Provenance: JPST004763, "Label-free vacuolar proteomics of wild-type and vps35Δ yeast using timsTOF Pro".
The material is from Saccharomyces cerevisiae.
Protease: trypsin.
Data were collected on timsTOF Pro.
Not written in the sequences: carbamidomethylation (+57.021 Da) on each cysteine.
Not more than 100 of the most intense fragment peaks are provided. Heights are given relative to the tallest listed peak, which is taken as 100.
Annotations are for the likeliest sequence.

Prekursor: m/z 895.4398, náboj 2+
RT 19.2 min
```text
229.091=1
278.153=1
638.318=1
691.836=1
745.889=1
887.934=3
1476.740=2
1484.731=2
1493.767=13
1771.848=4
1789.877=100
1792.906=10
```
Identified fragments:
229.091: b2
278.153: y2
1789.877: p
Hits: {"NNDIQDRDLIDSLMK": "uncertain"}